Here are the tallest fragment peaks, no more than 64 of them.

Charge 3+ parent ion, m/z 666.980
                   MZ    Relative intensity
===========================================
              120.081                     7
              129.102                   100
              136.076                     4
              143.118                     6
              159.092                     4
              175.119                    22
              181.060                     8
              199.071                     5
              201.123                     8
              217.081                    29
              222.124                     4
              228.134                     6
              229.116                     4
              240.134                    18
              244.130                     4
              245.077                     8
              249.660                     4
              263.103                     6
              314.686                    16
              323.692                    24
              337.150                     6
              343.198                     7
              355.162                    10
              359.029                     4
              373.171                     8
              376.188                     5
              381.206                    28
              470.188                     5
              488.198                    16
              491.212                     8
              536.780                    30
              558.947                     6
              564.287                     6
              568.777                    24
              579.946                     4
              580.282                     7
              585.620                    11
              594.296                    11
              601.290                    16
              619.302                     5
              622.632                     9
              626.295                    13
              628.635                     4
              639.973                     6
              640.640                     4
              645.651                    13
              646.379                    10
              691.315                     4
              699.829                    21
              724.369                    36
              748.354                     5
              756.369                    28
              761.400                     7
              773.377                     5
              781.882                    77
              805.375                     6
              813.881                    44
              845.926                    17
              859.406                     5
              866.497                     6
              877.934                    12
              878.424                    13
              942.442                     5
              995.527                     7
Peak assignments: y1 +R 175.12, y4 +W(+15.99)LR 646.38, y4++ 323.69, y5 +D 761.40, y5++ 381.21, y8++ +IM(+15.99)D 568.78, y9++ +D 626.30, y10++ +F 699.83, y11++ +L 756.37, y12++ +D 813.88, y13++ +K 877.93, y13+++ 585.62, y14++ +E 942.44, y14+++ 628.64, b2 +DE 245.08, b3 +K 373.17, b4 +D 488.20, b6 +LF 748.35, y6-NH3 859.41, y8-CH4SO++ 536.78, y9-CH4SO++ 594.30, y10-NH3++ 691.32, y11-CH4SO++ 724.37, y12-CH4SO++ 781.88, y12-NH3++ 805.38, y13-CH4SO++ 845.93, b3-H2O 355.16, b4-H2O 470.19, a2 217.08, int DL-CO 201.12, int DL 229.12, int KD 244.13, int FD 263.10, int DLF 376.19, int DLFD 491.21, imm. F 120.08, imm. W 159.09
Proposed peptide: DEKDLFDIM(+15.99)DDW(+15.99)LRR
How sure: 0.70
Alternatives: anything else [0.30]
Measured neutral mass: 1997.918 Da

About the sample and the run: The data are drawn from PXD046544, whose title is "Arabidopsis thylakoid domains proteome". The sample was obtained from Arabidopsis thaliana. Digestion of the proteins employed trypsin. Spectra from Q Exactive, fragmentation method HCD.